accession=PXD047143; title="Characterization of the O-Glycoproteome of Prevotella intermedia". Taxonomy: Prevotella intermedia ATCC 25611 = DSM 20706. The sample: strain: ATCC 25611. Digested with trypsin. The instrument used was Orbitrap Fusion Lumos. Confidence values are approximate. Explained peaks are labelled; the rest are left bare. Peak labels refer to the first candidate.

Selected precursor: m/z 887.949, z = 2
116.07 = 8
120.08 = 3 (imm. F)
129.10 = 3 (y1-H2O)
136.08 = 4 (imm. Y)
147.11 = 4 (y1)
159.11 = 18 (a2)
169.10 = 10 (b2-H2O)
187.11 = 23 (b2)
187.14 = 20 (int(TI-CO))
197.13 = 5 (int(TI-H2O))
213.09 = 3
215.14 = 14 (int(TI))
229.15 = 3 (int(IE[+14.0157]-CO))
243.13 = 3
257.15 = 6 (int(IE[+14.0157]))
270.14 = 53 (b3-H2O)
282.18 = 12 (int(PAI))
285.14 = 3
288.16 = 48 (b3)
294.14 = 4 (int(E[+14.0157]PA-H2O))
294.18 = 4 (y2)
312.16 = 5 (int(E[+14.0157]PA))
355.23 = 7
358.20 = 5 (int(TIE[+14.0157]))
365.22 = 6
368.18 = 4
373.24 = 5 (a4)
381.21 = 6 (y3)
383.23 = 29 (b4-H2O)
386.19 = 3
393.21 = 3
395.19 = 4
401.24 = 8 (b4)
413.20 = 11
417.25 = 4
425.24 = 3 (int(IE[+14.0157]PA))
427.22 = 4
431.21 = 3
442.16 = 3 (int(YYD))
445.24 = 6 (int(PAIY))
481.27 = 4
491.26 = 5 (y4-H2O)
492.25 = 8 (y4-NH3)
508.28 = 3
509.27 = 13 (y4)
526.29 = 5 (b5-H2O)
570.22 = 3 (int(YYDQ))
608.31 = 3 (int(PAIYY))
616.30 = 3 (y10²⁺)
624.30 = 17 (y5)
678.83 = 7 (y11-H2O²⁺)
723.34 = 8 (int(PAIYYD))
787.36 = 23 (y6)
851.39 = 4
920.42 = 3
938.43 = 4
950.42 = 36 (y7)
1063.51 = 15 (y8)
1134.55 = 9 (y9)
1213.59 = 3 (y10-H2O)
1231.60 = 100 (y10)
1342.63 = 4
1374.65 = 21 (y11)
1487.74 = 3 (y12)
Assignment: SVTIE[+14.0157]PAIYYDQSFK (confidence 0.90)
Modified residues: methylation on E5 | Molecular formula: C83H123N17O26 | Matched intensity: 87% | Bond coverage: 13 of 14 | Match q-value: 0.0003